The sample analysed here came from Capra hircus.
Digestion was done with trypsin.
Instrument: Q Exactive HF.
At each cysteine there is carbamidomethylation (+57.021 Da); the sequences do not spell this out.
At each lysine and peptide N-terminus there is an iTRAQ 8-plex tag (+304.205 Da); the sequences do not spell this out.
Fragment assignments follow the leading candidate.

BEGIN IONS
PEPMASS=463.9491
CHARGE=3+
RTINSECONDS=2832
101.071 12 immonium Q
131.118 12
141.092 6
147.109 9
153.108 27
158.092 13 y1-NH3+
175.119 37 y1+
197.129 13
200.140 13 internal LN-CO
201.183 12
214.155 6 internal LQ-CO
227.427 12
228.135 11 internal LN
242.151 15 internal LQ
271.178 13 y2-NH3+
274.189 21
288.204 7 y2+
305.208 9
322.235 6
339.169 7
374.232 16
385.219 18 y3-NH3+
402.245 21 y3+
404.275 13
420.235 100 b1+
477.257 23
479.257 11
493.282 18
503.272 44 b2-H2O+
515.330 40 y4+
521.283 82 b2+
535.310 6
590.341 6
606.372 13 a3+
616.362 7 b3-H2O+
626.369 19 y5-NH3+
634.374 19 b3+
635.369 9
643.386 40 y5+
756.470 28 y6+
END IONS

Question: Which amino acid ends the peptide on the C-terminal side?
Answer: R = arginine.

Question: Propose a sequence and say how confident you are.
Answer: DTILQLNLR (secure)

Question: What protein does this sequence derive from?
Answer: Guanine nucleotide-binding protein subunit alpha (GNA14, A0A8C2NWQ0), residues 342 to 350.

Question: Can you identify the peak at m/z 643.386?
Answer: The peak at m/z 643.386 belongs to y5+, i.e. the last 5 residues (QLNLR), charge 1+.

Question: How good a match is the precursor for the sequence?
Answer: Error -2.8 ppm vs. calculated m/z 463.9504.